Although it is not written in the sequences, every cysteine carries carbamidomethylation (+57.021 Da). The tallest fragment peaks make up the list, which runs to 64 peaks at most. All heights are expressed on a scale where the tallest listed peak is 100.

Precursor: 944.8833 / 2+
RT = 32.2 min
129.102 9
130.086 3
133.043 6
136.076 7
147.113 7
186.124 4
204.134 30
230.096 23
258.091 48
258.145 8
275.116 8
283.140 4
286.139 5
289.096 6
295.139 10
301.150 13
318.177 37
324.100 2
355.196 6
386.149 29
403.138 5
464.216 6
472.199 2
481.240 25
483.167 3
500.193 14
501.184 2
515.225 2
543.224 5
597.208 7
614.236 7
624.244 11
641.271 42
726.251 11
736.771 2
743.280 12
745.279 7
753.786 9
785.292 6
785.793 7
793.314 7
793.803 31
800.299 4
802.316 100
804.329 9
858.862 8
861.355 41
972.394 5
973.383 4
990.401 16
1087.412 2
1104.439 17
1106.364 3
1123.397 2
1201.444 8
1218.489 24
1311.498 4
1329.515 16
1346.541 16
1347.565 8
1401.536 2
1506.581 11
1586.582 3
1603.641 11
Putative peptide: N(deam)GLPCQNNQ(deam)GYCYNGK
Estimated confidence: 95%
Neutral mass: 1887.752 Da
Order not shown by the fragments: N1-G2
Fragment annotation:
* 129.10 = y1-H2O
* 130.09 = y1-NH3
* 133.04 = C(cam) immonium
* 136.08 = Y immonium
* 147.11 = y1
* 186.12 = y2-H2O
* 204.13 = y2
* 230.10 = internal PC-CO
* 258.09 = internal PC
* 258.15 = a3
* 286.14 = b3
* 289.10 = internal CQ
* 301.15 = y3-NH3
* 318.18 = y3
* 324.10 = internal YC
* 386.15 = internal PCQ
* 403.14 = internal CQN
* 464.22 = y4-NH3
* 481.24 = y4
* 500.19 = internal PCQN
* 515.23 = a5
* 543.22 = b5
* 614.24 = internal PCQNN
* 624.24 = y5-NH3
* 641.27 = y5
* 743.28 = internal PCQNNQ(deam)
* 745.28 = y12-NH3++
* 753.79 = y12++
* 793.80 = y13-NH3++
* 802.32 = y13++
* 804.33 = y6
* 858.86 = y14++
* 861.36 = y7
* 990.40 = y8
* 1087.41 = y9-NH3
* 1104.44 = y9
* 1218.49 = y10
* 1329.52 = y11-NH3
* 1346.54 = y11
* 1506.58 = y12

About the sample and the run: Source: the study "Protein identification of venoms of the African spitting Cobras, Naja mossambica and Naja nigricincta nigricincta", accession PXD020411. Species in the dataset: Naja mossambica and Naja nigricincta nigricincta. Sample conditions: material: venom; extract: unstained SDS-PAGE, in-gel trypsin digestion; method: DDA re-run with precursor exclusion list. Peptides were produced with trypsin as the protease.